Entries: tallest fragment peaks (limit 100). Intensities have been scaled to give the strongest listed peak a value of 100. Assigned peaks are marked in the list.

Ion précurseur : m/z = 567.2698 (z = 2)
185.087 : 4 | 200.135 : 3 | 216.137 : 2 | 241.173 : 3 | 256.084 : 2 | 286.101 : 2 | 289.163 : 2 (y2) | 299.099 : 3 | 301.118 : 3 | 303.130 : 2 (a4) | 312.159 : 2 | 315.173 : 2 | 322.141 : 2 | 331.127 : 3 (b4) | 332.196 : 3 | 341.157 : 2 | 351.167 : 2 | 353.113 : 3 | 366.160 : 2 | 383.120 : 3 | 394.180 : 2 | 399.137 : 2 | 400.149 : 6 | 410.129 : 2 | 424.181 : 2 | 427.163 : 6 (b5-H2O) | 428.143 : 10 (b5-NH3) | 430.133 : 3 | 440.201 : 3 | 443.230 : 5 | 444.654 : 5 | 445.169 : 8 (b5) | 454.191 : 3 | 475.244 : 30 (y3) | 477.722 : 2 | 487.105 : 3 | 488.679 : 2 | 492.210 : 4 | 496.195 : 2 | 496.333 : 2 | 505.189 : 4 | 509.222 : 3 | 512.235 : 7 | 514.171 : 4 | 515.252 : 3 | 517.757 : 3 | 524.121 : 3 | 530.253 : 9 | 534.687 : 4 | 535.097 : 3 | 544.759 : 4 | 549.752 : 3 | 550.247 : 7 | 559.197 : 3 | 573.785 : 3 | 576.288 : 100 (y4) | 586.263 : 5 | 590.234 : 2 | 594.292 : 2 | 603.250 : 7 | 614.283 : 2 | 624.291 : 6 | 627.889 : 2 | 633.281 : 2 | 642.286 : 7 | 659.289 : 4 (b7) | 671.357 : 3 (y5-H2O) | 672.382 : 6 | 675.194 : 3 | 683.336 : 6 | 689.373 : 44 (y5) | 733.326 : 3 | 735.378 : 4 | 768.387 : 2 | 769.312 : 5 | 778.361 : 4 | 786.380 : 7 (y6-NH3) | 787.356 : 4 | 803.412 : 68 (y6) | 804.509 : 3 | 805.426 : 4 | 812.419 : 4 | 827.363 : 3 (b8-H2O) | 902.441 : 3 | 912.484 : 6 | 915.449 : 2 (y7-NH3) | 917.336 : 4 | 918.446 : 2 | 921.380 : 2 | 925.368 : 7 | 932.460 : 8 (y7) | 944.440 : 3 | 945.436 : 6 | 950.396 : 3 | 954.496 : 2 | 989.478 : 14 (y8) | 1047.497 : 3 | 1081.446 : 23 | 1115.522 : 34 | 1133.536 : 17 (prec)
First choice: SGGENITWNR, probability 99%
Modifications: none
Molecular formula: C47H72N16O17
Calculated monoisotopic mass: 1132.5261 Da
Protein match: SusC-like TonB-dependent receptor (Fjoh_0403, A5FMY7)
Protein's organism: Flavobacterium johnsoniae
Cleavage: one end was not made by the enzyme

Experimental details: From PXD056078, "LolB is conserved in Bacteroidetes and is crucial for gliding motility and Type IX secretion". The sample was taken from Flavobacterium johnsoniae. The sample was digested using trypsin. Which instrument? timsTOF Pro.